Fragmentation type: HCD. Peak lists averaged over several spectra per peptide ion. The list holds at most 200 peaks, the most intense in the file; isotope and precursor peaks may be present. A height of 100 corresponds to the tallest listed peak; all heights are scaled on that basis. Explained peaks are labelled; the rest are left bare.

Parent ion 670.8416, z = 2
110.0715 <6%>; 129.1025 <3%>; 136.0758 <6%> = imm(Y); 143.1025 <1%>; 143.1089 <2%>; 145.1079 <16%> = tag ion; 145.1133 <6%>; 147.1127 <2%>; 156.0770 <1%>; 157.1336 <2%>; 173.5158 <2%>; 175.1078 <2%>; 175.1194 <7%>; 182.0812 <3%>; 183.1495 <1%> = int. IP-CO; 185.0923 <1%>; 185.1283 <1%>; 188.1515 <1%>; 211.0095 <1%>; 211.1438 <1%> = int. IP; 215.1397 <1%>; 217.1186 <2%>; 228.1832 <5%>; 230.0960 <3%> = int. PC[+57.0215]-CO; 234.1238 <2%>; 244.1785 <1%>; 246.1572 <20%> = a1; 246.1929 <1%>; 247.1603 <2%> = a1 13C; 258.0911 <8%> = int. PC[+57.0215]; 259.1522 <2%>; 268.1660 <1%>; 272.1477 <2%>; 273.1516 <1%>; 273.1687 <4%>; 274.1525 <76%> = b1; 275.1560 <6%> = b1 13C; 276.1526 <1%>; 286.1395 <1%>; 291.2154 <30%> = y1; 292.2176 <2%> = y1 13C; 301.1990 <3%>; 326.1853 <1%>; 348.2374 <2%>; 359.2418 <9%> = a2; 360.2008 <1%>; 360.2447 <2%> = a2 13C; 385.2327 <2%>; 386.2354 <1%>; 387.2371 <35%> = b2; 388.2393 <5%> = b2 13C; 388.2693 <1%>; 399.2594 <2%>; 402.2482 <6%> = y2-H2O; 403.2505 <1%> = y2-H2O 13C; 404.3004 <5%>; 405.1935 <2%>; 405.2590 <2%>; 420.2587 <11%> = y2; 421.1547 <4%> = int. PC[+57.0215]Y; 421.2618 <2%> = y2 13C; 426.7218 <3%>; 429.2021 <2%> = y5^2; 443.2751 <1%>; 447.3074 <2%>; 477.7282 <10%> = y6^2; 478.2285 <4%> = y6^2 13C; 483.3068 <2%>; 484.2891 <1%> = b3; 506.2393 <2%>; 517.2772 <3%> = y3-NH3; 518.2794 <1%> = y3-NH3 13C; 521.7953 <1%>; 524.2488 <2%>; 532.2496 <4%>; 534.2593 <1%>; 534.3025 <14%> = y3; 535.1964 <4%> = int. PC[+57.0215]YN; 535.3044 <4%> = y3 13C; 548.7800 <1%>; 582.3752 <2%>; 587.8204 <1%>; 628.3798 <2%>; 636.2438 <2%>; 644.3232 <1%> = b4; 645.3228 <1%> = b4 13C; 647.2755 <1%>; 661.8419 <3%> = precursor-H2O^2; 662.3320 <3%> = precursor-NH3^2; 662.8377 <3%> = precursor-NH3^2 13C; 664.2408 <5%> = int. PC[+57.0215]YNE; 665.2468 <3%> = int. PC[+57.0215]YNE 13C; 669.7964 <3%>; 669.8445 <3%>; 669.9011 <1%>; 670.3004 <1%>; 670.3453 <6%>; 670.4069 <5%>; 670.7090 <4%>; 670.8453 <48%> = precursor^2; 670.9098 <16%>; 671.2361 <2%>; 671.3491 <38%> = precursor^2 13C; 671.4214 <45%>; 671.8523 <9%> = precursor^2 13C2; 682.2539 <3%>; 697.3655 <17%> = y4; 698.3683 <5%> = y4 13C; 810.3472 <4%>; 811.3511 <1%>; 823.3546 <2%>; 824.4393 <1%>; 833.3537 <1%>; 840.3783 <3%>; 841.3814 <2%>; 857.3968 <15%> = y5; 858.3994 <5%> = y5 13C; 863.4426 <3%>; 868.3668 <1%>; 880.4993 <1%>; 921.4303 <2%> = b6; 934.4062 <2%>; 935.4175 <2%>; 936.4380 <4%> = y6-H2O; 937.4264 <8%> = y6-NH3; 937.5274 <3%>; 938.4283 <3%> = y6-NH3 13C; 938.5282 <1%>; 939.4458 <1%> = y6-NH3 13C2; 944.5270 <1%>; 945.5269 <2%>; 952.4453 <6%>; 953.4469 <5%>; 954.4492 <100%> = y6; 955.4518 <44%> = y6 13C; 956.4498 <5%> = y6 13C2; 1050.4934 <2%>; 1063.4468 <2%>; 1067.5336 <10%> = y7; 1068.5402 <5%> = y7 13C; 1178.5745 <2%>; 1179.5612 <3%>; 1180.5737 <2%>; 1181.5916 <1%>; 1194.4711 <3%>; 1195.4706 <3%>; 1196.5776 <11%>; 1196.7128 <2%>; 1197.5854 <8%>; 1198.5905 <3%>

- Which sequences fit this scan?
  [+144.1021]-EIPC[+57.0215]YNEK[+144.1021]
Match confidence: 99%

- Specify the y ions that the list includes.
  y1, y2, y3, y4, y5, y6 and y7.

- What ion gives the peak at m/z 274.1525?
  The peak at m/z 274.1525 belongs to b1, i.e. the first residue (E), charge 1+.

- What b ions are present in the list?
  b1, b2, b3, b4 and b6.